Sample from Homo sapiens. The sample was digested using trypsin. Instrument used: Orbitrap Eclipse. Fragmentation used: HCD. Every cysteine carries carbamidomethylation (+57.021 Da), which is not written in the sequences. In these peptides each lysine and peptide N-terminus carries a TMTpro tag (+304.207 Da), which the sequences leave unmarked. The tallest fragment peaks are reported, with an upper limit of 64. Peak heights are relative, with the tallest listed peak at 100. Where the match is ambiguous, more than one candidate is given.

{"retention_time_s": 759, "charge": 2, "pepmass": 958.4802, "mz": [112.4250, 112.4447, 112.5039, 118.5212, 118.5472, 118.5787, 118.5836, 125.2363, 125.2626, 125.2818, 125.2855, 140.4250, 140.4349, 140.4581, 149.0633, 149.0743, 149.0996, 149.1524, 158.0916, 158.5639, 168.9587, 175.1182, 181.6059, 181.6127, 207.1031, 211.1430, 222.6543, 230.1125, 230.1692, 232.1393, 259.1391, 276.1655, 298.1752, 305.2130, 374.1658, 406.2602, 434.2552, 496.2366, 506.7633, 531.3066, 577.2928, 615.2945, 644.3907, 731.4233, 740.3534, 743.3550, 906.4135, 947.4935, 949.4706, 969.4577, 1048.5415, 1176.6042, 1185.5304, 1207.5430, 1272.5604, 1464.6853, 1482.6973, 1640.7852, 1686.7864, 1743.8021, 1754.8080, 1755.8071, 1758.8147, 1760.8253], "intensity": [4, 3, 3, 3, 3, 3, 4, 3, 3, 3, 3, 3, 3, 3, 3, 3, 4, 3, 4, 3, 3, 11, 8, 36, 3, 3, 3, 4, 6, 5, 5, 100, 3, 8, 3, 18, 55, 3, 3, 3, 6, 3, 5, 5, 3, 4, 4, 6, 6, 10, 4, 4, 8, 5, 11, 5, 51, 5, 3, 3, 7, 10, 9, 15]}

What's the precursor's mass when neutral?
M = (m/z − 1.00728) × 2 = 1914.946 Da.

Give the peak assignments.
158.0916: y1-NH3
175.1182: y1
211.1430: internal PL
230.1125: internal TQ
259.1391: y2-NH3
276.1655: y2
298.1752: internal PLS
305.2130: cleaved tag
374.1658: y3-NH3
406.2602: a1
434.2552: b1
531.3066: b2
577.2928: y5
615.2945: internal PLSSET
644.3907: b3
731.4233: b4
740.3534: y6
947.4935: b6
949.4706: precursor-H2O++
969.4577: y8
1048.5415: b7
1176.6042: b8
1185.5304: y10
1272.5604: y11
1464.6853: y13-H2O
1482.6973: y13
1640.7852: b12

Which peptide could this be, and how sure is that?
{"EPLSSETQYSVDTR": "secure"}

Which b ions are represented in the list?
b1, b2, b3, b4, b6, b7, b8 and b12.

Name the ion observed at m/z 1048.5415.
m/z 1048.5415 is b7: the first 7 residues (EPLSSET), charge 1+.